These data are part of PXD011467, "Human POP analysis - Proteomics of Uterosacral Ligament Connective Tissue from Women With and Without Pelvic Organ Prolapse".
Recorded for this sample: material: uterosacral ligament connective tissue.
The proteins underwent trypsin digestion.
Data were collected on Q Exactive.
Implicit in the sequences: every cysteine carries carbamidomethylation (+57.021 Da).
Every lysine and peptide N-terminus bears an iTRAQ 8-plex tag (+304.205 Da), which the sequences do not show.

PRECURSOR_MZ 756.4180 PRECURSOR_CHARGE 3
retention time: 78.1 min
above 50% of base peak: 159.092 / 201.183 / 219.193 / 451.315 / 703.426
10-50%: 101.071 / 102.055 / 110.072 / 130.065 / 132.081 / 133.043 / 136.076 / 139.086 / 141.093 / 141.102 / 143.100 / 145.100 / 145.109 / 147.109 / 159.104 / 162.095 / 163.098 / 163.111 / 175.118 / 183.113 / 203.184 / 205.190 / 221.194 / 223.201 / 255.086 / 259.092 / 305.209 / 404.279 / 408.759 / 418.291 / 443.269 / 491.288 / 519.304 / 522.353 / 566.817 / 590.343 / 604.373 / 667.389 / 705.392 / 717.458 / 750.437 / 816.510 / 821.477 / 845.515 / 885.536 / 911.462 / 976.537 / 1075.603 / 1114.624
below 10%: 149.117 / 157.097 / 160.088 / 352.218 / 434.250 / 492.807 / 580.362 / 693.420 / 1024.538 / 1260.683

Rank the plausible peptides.
VDAILCVAGGWAGGNAK (prob. 99%)

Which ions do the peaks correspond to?
- imm C(cam), 133.043
- imm W, 159.092
- intact tag, 305.209
- b1, 404.279
- y1, 451.315
- b2, 519.304
- y2, 522.353
- b3, 590.343
- y4, 693.420
- b4, 703.426
- y5, 750.437
- b5, 816.510
- y6, 821.477
- b6, 976.537
- b7, 1075.603
- b10, 1260.683
Likely co-fragmented peptide: WIIQADTLLDESEK, charge 3, m/z 757.09; its peaks: y2 580.362, b2 604.373, y3 667.389, b3 717.458, b4 845.515, y5 911.462, y6 1024.538